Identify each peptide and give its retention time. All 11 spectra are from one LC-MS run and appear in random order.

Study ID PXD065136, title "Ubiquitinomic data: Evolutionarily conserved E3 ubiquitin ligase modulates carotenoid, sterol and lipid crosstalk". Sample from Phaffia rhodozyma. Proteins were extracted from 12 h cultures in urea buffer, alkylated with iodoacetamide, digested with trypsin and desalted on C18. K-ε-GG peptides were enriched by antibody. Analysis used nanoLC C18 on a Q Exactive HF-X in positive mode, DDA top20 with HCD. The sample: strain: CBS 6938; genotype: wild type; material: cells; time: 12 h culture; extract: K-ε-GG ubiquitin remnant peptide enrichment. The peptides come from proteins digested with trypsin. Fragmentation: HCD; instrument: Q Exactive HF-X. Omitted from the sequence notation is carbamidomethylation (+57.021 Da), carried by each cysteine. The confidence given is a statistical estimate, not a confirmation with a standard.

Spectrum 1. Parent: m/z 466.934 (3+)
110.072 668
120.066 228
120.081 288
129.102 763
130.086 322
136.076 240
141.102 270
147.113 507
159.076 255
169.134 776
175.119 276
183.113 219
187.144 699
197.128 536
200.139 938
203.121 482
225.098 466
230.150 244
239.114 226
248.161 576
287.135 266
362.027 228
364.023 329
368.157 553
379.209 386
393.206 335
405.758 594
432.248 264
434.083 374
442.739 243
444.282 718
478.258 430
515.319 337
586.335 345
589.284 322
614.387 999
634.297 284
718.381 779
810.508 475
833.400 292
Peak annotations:
m/z 147.113: y(1)
m/z 248.161: y(2)
m/z 444.282: y(4)
m/z 515.319: y(5)
m/z 614.387: y(6)
m/z 810.508: y(8)
m/z 405.758: y(8)++
m/z 586.335: y(11)++
m/z 589.284: b(5)
m/z 393.206: b(7)++
m/z 442.739: b(8)++
m/z 478.258: b(9)++
m/z 129.102: y(1)-H2O
m/z 130.086: y(1)-NH3
m/z 230.150: y(2)-H2O
m/z 200.139: a(2)
m/z 169.134: internal PV-CO
m/z 197.128: internal PV
m/z 225.098: internal HS
m/z 110.072: immonium H
Shortlist: {"NLHSHPVVAPVTK": 0.99}
RT (min): 21.5

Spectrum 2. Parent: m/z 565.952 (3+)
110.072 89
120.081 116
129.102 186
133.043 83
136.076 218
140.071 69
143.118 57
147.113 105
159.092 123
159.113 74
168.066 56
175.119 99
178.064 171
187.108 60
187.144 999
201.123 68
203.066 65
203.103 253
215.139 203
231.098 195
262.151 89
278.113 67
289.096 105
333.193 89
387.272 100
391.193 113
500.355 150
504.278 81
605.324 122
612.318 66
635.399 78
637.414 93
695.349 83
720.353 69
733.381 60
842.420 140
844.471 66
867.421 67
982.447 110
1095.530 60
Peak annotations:
m/z 175.119: y(1)
m/z 262.151: y(2)
m/z 391.193: y(3)
m/z 504.278: y(4)
m/z 605.324: y(5)
m/z 720.353: y(6)
m/z 867.421: y(7)
m/z 982.447: y(8)
m/z 1095.530: y(9)
m/z 612.318: y(10)++
m/z 733.381: y(12)++
m/z 231.098: b(2)
m/z 203.103: a(2)
m/z 120.081: immonium F
Shortlist: {"TELEKLDFDTLESR": 0.99}
RT (min): 80.6

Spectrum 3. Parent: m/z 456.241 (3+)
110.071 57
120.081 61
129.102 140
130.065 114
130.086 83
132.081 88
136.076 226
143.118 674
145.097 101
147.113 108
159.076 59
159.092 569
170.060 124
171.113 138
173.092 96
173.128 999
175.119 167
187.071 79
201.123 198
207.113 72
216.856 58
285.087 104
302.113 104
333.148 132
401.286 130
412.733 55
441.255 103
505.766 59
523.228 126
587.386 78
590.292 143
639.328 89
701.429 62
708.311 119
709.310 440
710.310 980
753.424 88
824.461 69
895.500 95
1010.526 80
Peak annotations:
m/z 147.113: y(1)
m/z 753.424: y(6)
m/z 824.461: y(7)
m/z 412.733: y(7)++
m/z 895.500: y(8)
m/z 1010.526: y(9)
m/z 505.766: y(9)++
m/z 171.113: b(2)
m/z 129.102: y(1)-H2O
m/z 130.086: y(1)-NH3
m/z 590.292: y(10)-NH3++
m/z 639.328: y(11)-H2O++
m/z 143.118: a(2)
m/z 110.071: immonium H
m/z 159.092: immonium W
Shortlist: {"AVWDAADQHLLK": 0.99}
RT (min): 69.3

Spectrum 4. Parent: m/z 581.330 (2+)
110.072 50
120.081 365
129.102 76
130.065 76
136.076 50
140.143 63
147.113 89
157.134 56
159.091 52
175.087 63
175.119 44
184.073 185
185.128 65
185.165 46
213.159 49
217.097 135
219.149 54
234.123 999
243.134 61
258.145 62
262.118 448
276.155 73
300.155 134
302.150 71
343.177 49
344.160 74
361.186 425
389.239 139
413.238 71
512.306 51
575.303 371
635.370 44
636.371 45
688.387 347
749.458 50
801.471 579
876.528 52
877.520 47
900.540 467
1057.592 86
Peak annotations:
m/z 147.113: y(1)
m/z 276.155: y(2)
m/z 389.239: y(3)
m/z 575.303: y(5)
m/z 688.387: y(6)
m/z 801.471: y(7)
m/z 900.540: y(8)
m/z 262.118: b(2)
m/z 361.186: b(3)
m/z 129.102: y(1)-H2O
m/z 258.145: y(2)-H2O
m/z 343.177: b(3)-H2O
m/z 344.160: b(3)-NH3
m/z 234.123: a(2)
m/z 185.165: internal VL-CO
m/z 213.159: internal VL
m/z 243.134: internal EL
m/z 300.155: internal LGE
m/z 413.238: internal LLGE
m/z 120.081: immonium F
Shortlist: {"NFVLLGELEK": 0.99}
RT (min): 86.3

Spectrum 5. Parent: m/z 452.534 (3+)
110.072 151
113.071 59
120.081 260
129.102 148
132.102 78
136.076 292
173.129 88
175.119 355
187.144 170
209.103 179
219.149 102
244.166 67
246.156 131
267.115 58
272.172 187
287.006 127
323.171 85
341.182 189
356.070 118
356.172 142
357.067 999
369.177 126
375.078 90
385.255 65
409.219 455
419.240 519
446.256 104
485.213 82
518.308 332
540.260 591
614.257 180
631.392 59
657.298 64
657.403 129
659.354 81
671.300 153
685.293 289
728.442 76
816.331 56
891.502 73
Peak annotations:
m/z 175.119: y(1)
m/z 246.156: y(2)
m/z 409.219: y(3)
m/z 540.260: y(4)
m/z 671.300: y(5)
m/z 209.103: b(2)
m/z 356.172: b(3)
m/z 485.213: b(4)
m/z 614.257: b(5)
m/z 685.293: b(6)
m/z 816.331: b(7)
m/z 657.298: a(6)
m/z 110.072: immonium H
m/z 120.081: immonium F
m/z 136.076: immonium Y
Shortlist: {"AHFEEAMMYAR": 0.99}
RT (min): 56.5

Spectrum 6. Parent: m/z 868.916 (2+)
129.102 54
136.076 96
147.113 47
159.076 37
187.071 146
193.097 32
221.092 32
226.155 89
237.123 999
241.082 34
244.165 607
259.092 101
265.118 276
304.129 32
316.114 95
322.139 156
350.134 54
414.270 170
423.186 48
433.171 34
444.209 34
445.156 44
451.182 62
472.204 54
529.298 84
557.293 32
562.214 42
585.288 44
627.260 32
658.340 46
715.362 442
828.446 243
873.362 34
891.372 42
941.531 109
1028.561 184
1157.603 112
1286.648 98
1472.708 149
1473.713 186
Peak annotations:
m/z 147.113: y(1)
m/z 244.165: y(2)
m/z 414.270: y(4)
m/z 529.298: y(5)
m/z 658.340: y(6)
m/z 715.362: y(7)
m/z 828.446: y(8)
m/z 941.531: y(9)
m/z 1028.561: y(10)
m/z 1157.603: y(11)
m/z 1286.648: y(12)
m/z 1472.708: y(14)
m/z 265.118: b(2)
m/z 322.139: b(3)
m/z 451.182: b(4)
m/z 129.102: y(1)-H2O
m/z 226.155: y(2)-H2O
m/z 304.129: b(3)-H2O
m/z 433.171: b(4)-H2O
m/z 562.214: b(5)-H2O
m/z 891.372: b(8)-H2O
m/z 237.123: a(2)
m/z 423.186: a(4)
m/z 159.076: internal GE-CO
m/z 187.071: internal GE
m/z 193.097: internal YG-CO
m/z 221.092: internal YG
m/z 241.082: internal EE-H2O
m/z 259.092: internal EE
m/z 316.114: internal GEE
m/z 350.134: internal YGE
m/z 445.156: internal GEEE
m/z 136.076: immonium Y
m/z 1473.713: y(14) M+1
Shortlist: {"TYGEEESLIGEDGLPK": 0.99}
RT (min): 77.2

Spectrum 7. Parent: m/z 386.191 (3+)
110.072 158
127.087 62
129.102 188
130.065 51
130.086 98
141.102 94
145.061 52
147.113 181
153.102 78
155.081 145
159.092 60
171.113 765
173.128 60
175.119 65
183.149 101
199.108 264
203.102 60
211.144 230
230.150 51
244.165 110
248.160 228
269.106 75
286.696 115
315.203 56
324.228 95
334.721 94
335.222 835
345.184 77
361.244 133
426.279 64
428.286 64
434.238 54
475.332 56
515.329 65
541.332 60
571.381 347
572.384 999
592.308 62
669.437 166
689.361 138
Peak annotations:
m/z 147.113: y(1)
m/z 248.160: y(2)
m/z 434.238: y(3)
m/z 592.308: y(5)
m/z 689.361: y(6)
m/z 345.184: y(6)++
m/z 129.102: y(1)-H2O
m/z 130.086: y(1)-NH3
m/z 230.150: y(2)-H2O
m/z 110.072: immonium H
m/z 159.092: immonium W
Shortlist: {"QAMHPSAWTK": 0.99}
RT (min): 26.7

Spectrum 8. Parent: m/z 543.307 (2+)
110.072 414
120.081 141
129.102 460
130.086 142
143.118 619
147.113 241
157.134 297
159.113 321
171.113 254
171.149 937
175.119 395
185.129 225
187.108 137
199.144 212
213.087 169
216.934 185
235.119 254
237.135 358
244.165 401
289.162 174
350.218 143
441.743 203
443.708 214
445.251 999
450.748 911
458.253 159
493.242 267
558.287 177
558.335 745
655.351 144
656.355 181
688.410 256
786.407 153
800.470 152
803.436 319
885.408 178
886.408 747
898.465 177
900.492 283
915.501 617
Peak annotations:
m/z 175.119: y(1)
m/z 289.162: y(2)
m/z 445.251: y(4)
m/z 558.335: y(5)
m/z 800.470: y(6)
m/z 915.501: y(7)
m/z 458.253: y(7)++
m/z 171.113: b(2)
m/z 898.465: y(7)-NH3
m/z 143.118: a(2)
Shortlist: {"AVDK(gg)IGVNR": 0.99}
RT (min): 19.9

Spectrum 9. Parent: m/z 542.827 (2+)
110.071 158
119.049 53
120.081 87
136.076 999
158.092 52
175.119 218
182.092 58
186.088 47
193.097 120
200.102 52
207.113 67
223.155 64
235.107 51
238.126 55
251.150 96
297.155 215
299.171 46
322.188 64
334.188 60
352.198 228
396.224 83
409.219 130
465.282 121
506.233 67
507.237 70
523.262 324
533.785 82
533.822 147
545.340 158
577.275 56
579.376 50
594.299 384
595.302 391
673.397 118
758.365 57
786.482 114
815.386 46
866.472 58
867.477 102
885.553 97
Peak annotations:
m/z 175.119: y(1)
m/z 545.340: y(5)
m/z 673.397: y(6)
m/z 786.482: y(7)
m/z 885.553: y(8)
m/z 200.102: b(2)
m/z 299.171: b(3)
m/z 158.092: y(1)-NH3
m/z 182.092: b(2)-H2O
m/z 533.822: parent-H2O++
Shortlist: {"QAVLQGLVTR": 0.99}
Looks chimeric with: LTHILSSGGYANSFR, 3+, precursor 541.61. Ions: y(2) 322.188, b(3) 352.198, y(3) 409.219, b(4) 465.282, y(4) 523.262, y(5) 594.299, b(9) 866.472
RT (min): 61.7

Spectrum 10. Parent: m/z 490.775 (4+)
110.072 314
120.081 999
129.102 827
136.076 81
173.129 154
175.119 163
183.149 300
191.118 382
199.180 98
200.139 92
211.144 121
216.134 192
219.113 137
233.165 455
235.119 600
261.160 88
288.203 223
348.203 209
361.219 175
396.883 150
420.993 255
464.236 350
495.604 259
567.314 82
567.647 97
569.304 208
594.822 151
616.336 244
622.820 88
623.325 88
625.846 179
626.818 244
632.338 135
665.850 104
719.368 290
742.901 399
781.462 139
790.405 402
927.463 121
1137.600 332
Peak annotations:
m/z 175.119: y(1)
m/z 288.203: y(2)
m/z 632.338: y(5)
m/z 719.368: y(6)
m/z 790.405: y(7)
m/z 927.463: y(8)
m/z 464.236: y(8)++
m/z 1137.600: y(10)
m/z 569.304: y(10)++
m/z 625.846: y(11)++
m/z 742.901: y(13)++
m/z 495.604: y(13)+++
m/z 567.314: y(15)+++
m/z 616.336: y(16)+++
m/z 261.160: b(2)
m/z 233.165: a(2)
m/z 183.149: internal LP-CO
m/z 211.144: internal LP
m/z 216.134: internal SK
m/z 235.119: internal PH
m/z 348.203: internal PHL
m/z 110.072: immonium H
m/z 120.081: immonium F
m/z 567.647: y(15)+++ M+1
Shortlist: {"LFSKPHLPIHASSQEIR": 0.99}
RT (min): 52.6

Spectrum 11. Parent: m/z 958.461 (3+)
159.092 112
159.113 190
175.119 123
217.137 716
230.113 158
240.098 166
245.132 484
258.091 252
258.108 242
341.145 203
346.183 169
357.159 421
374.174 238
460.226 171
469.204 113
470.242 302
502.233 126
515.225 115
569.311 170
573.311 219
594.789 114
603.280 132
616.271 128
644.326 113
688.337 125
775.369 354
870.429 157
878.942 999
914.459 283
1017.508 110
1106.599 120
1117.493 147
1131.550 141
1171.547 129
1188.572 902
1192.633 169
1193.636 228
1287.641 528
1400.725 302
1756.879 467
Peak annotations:
m/z 175.119: y(1)
m/z 346.183: y(3)
m/z 460.226: y(4)
m/z 573.311: y(5)
m/z 688.337: y(6)
m/z 775.369: y(7)
m/z 1017.508: y(8)
m/z 1131.550: y(9)
m/z 1188.572: y(10)
m/z 594.789: y(10)++
m/z 1287.641: y(11)
m/z 644.326: y(11)++
m/z 1400.725: y(12)
m/z 1756.879: y(15)
m/z 878.942: y(15)++
m/z 914.459: y(16)++
m/z 245.132: b(2)
m/z 374.174: b(3)
m/z 502.233: b(4)
m/z 603.280: b(5)
m/z 1117.493: b(10)
m/z 1171.547: y(10)-NH3
m/z 870.429: y(15)-NH3++
m/z 217.137: a(2)
m/z 230.113: internal QT
m/z 240.098: internal EQ-H2O
m/z 258.091: internal PC
m/z 258.108: internal EQ
m/z 357.159: internal PCV
m/z 470.242: internal PCVI
m/z 569.311: internal PCVIV
m/z 159.092: immonium W
Shortlist: {"MLEQTGAEWAPCVIVGNK(gg)SDLNGNR": 0.99}
RT (min): 83.2